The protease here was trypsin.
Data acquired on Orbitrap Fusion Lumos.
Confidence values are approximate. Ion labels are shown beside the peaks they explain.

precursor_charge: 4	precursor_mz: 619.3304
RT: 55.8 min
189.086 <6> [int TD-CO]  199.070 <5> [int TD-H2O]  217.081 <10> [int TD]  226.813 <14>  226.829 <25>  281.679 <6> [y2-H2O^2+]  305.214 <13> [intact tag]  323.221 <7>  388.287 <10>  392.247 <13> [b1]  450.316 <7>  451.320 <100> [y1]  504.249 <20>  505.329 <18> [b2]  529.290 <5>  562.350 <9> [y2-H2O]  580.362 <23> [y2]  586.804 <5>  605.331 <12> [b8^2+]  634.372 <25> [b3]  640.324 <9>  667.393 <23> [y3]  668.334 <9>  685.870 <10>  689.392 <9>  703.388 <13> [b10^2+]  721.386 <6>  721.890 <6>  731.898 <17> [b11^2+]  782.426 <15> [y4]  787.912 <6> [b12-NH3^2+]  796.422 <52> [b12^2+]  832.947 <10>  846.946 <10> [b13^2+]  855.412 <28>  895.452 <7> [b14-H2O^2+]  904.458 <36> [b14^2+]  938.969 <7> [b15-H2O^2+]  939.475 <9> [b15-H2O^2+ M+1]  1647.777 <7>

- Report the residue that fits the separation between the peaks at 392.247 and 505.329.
  The peaks are 113.082 apart, matching leucine or isoleucine (L/I) with residue mass 113.084.

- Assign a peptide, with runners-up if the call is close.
    (tmtpro)-SLETGNFRPVGETDSEK(tmtpro) (confidence 99%)

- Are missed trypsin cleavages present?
  Missed sites: 0.

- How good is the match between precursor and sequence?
  We calculate m/z 619.3309, so the error is -0.8 ppm.

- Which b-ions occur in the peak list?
  b1, b2, b3, b8, b10, b11, b12, b13 and b14.